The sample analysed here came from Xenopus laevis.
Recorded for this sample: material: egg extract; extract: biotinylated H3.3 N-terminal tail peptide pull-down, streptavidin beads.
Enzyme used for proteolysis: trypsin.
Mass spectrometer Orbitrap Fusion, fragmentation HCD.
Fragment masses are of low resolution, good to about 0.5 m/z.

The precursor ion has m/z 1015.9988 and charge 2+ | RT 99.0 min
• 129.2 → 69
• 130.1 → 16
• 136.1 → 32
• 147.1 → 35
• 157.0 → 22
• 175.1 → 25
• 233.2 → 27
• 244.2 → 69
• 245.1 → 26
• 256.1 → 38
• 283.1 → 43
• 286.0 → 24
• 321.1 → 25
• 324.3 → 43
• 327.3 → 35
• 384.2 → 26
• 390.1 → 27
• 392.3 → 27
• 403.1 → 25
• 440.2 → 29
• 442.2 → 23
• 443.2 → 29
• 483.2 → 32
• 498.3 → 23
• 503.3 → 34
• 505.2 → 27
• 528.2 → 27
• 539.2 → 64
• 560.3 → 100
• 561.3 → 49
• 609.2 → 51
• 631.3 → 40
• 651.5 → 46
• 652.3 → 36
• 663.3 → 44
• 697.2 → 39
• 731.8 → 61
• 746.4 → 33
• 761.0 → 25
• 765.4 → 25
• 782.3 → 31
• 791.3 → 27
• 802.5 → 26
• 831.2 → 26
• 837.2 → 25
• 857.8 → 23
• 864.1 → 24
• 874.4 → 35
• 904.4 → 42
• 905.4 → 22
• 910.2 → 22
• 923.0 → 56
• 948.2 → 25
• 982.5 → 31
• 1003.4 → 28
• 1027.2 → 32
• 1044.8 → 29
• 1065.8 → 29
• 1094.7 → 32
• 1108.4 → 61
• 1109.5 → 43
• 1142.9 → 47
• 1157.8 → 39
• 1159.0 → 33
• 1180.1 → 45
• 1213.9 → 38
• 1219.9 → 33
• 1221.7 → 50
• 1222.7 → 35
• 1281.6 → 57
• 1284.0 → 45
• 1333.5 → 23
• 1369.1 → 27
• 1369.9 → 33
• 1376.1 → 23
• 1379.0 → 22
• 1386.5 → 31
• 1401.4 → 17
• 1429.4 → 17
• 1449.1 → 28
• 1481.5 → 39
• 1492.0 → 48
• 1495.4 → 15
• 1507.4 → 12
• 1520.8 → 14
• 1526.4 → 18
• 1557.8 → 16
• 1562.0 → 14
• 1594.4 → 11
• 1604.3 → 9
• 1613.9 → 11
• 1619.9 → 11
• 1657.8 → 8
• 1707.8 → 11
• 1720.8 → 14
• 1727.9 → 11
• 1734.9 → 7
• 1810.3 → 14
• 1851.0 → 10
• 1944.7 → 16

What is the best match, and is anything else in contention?
#1 FFTDWIISM(+15.99)GASVPAASSK (very high)

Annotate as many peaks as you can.
m/z 560.3: y6
m/z 129.2: y1-18
m/z 1108.4: y12
m/z 1221.7: y13
m/z 561.3: y6 13C
m/z 1109.5: y12 13C
m/z 697.2: b5
m/z 147.1: y1
m/z 1222.7: y13 13C
m/z 874.4: y10
m/z 746.4: y8
m/z 483.2: a4
m/z 982.5: a8
m/z 1003.4: y11-18
m/z 392.3: y4
m/z 321.1: y3
m/z 761.0: y15^2+
m/z 1520.8: y15

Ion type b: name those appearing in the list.
b5.